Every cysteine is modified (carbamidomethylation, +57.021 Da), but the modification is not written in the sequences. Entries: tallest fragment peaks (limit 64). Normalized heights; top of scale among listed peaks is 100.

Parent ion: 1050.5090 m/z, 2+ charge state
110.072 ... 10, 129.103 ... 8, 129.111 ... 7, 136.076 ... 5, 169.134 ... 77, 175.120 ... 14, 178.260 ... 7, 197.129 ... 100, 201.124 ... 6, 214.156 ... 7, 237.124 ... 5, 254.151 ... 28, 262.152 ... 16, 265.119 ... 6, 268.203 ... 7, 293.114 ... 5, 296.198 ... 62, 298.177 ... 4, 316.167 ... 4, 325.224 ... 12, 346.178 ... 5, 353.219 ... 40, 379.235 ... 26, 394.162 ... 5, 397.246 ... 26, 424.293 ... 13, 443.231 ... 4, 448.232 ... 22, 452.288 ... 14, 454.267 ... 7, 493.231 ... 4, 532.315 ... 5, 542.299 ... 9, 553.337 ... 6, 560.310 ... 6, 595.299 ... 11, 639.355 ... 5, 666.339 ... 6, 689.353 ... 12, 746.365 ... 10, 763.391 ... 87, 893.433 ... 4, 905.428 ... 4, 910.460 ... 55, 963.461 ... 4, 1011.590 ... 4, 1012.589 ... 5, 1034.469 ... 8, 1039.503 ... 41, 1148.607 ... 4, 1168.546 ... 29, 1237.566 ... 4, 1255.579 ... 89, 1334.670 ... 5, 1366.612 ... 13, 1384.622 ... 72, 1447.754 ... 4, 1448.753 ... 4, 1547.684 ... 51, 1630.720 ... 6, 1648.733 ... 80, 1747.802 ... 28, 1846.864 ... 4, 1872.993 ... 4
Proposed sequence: GVPVVTYESEEFPAFWSR, firm, 99%
PTMs: none; Formula: C99H138N22O29; Monoisotopic mass: 2099.0000 Da; Share of listed intensity explained: 88%; Source protein: Pseudouridine-5'-phosphate glycosidase (psuG, Q2K7T1); Protein's organism: Rhizobium etli
Marked peaks: y1 +R = 175.120; y2 +S = 262.152; y3 +W = 448.232; y4 +F = 595.299; y5 +A = 666.339; y6 +P = 763.391; y7 +F = 910.460; y8 +E = 1039.503; y9 +E = 1168.546; y10 +S = 1255.579; y11 +E = 1384.622; y12 +Y = 1547.684; y13 +T = 1648.733; y14 +V = 1747.802; y15 +V = 1846.864; b3 +GVP = 254.151; b4 +V = 353.219; b5 +V = 452.288; b6 +T = 553.337; y6-NH3 = 746.365; y7-NH3 = 893.433; y10-H2O = 1237.566; y11-H2O = 1366.612; y13-H2O = 1630.720; y16-H2O 2+ = 963.461; a2 = 129.103; a4 = 325.224; a5 = 424.293; internal-VP-CO = 169.134; internal-VP = 197.129; internal-VT = 201.124; internal-TY-CO = 237.124; internal-TY = 265.119; internal-YE = 293.114; internal-VPV = 296.198; internal-FPA = 316.167; internal-TYE = 394.162; internal-PVVT = 397.246; internal-VTYE = 493.231; internal-PVVTY = 560.310; internal-PVVTYE = 689.353; Y immonium = 136.076

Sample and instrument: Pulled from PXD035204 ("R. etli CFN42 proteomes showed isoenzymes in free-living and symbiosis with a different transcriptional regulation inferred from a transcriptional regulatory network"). Sample: Rhizobium etli CFN 42. Experimental condition: strain: CFN42; material: free-living cells; setting: free-living culture; time: 6 h growth; medium: minimal medium with ammonium chloride and succinate. Digested with trypsin. Acquisition: HCD on LTQ.